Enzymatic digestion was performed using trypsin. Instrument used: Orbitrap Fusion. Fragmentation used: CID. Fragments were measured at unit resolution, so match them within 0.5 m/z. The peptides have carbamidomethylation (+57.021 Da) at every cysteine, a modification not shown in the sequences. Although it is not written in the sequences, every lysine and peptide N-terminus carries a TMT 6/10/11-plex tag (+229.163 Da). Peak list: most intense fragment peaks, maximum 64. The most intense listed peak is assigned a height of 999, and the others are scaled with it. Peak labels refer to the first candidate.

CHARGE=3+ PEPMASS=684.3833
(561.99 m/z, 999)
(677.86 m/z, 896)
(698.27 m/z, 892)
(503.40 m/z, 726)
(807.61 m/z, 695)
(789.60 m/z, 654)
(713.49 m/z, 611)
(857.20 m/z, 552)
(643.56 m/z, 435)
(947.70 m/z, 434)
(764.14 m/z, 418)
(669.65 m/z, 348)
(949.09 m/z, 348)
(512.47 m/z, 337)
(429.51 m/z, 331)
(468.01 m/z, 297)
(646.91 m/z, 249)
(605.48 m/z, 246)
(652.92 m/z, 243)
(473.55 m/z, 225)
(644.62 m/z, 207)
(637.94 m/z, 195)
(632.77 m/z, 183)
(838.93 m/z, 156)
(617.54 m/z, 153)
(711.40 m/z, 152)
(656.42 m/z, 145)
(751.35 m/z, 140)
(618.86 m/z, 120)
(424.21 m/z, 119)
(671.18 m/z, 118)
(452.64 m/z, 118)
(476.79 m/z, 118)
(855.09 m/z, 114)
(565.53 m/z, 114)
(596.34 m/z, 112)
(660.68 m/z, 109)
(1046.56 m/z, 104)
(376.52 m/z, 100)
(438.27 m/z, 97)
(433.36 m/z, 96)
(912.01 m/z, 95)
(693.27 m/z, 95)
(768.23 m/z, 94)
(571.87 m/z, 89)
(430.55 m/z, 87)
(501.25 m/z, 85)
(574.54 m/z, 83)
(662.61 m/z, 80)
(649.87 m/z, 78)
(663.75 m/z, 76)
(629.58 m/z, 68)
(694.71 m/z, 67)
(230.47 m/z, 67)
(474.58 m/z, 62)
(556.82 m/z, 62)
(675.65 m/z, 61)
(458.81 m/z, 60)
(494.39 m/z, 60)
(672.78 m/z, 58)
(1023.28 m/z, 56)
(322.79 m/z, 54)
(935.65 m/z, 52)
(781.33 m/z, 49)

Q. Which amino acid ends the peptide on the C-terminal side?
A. That is lysine (K).

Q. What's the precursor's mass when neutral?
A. First m/z − 1.00728, then × 3: 2050.128 Da.

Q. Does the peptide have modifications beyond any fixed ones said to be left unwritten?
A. Modifications to report: none.

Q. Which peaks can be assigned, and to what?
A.
- y1, 376.52
- y2, 473.55
- y3, 574.54
- y10 2+, 711.40
- y12 2+, 855.09
- b2, 503.40
- b8 2+, 632.77
- b12 2+, 838.93
- y2 isotope, 474.58

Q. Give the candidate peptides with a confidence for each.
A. LCQSRPYETITPK (fairly confident, 95%)

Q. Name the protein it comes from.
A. Zinc finger protein 318 (ZNF318, Q5VUA4), residues 1680 to 1692.

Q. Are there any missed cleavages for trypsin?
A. No.